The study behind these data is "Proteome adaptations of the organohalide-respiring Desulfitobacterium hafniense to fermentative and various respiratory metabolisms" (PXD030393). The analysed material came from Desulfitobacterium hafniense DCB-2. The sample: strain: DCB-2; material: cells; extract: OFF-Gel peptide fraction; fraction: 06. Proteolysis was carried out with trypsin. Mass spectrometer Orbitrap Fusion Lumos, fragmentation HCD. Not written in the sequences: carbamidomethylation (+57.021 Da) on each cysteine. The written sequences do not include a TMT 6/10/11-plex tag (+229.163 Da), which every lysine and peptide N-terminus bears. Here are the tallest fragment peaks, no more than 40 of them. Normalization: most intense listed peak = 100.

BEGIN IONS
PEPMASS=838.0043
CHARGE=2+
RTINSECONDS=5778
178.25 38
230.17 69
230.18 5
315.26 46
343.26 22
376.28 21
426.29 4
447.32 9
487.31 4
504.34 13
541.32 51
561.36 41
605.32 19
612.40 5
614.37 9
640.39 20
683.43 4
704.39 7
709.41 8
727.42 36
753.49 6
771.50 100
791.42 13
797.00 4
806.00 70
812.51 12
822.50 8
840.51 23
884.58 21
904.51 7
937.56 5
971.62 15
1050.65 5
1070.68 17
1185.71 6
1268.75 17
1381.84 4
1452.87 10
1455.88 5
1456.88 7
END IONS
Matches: {"IM(ox)DVSLPIGGAK": 0.99}
Intensity explained: 84% | Cleavages seen: 10 of 11 | Neutral mass: 1673.994 Da | Residues the ladder does not order: P7-I8
Assignments:
230.17  cleaved tag
315.26  a1+
343.26  b1+
376.28  y1+
426.29  b2-CH4SO+
447.32  y2+
487.31  y3-NH3+
504.34  y3+
541.32  b3-CH4SO+
561.36  y4+
605.32  b3+
640.39  b4-CH4SO+
704.39  b4+
727.42  b5-CH4SO+
771.50  y6+
791.42  b5+
806.00  parent-CH4SO++
840.51  b6-CH4SO+
884.58  y7+
904.51  b6+
937.56  b7-CH4SO+
971.62  y8+
1050.65  b8-CH4SO+
1070.68  y9+
1185.71  y10+
1268.75  y11-CH4SO+